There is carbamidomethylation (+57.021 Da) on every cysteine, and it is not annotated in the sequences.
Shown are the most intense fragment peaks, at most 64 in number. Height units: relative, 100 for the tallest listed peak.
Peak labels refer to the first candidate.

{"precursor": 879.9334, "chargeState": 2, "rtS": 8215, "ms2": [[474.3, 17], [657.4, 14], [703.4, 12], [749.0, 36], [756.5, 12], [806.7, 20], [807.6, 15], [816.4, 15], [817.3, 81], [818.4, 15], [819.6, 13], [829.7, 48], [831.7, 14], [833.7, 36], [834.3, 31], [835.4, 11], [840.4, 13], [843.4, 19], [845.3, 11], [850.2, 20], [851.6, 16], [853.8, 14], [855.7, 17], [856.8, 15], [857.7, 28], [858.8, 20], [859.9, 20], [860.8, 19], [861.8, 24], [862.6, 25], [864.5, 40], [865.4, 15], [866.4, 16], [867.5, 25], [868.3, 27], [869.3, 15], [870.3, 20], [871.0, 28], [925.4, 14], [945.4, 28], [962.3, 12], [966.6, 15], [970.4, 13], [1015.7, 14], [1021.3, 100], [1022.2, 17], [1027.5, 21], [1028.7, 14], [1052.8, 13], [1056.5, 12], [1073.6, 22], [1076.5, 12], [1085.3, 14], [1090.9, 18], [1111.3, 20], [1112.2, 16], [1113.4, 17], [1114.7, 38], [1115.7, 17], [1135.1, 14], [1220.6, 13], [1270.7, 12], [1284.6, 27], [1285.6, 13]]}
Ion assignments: {"y6": 703.4, "y7 +L": 816.4, "y8 +E": 945.4, "y9 +K": 1073.6, "y10 +F": 1220.6, "y12++ +EF": 749.0, "b8": 1056.5, "b7-H2O": 925.4, "precursor-H2O++": 871.0}
Possible peptides:
#1 FDEFFKELLENAEK - 0.90
Chemical formula: C82H119N17O26; Theoretical neutral mass: 1757.8512 Da; Precursor mass error: +0.6 ppm; Backbone bonds with an ion: 6 of 13; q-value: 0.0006; Observed mass: 1757.852 Da

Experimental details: The biological source of the sample is Homo sapiens. The sample: method: Orbitrap Fusion Lumos, trypsin digest, CID. The peptides result from digestion with trypsin. Dissociation method: CID. Expect fragment mass errors of up to 0.5 m/z.